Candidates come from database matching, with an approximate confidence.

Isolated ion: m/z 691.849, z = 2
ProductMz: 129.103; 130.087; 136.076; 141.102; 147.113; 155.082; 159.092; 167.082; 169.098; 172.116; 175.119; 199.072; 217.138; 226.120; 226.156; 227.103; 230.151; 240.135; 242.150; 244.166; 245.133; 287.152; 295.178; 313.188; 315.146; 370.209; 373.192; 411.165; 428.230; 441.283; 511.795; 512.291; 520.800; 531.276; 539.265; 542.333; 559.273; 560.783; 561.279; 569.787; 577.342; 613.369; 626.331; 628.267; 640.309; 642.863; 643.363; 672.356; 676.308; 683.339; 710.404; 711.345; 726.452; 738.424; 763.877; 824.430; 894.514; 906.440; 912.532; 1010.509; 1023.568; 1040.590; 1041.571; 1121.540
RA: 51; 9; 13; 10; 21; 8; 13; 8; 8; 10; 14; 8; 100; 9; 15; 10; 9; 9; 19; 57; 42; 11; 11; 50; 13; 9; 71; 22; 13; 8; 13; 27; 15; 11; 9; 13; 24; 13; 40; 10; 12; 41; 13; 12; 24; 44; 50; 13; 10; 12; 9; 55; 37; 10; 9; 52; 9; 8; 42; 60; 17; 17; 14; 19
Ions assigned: 147.11 y1 +K | 244.17 y2 +P | 411.17 y3 +S[Phospho] | 539.27 y4 +K | 640.31 y5 +T | 711.35 y6 +A | 824.43 y7 +L | 1010.51 y8 +W | 569.79 y9²⁺ +Q | 626.33 y10²⁺ +L | 245.13 b2 +ML | 373.19 b3 +Q | 559.27 b4 +W | 672.36 b5 +L | 129.10 y1-H2O | 130.09 y1-NH3 | 226.16 y2-H2O | 313.19 y3-H3PO4 | 441.28 y4-H3PO4 | 542.33 y5-H3PO4 | 613.37 y6-H3PO4 | 726.45 y7-H3PO4 | 912.53 y8-H3PO4 | 1040.59 y9-H3PO4 | 520.80 y9-H3PO4²⁺ | 560.78 y9-H2O²⁺ | 577.34 y10-H3PO4²⁺ | 217.14 a2 | 531.28 a4 | 642.86 prec-H3PO4²⁺ | 683.34 prec-NH3²⁺ | 230.15 TK internal | 242.15 LQ internal | 287.15 QW-CO internal | 315.15 QW internal | 428.23 LQW internal | 159.09 immonium W | 643.36 prec-H3PO4²⁺ iso1
Best hit: MLQWLATKS[Phospho]PK (confidence 99%)
PTMs: phosphorylation on S9
Cleavages seen: 10 of 10
Precursor neutral mass: 1381.683 Da

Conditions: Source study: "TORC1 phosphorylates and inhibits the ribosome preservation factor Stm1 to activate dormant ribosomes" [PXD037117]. Species listed for the study: Saccharomyces cerevisiae and Homo sapiens. Sample details: extract: phosphopeptides (Fe(III)-IMAC enrichment). Instrument for these spectra: Orbitrap Fusion Lumos.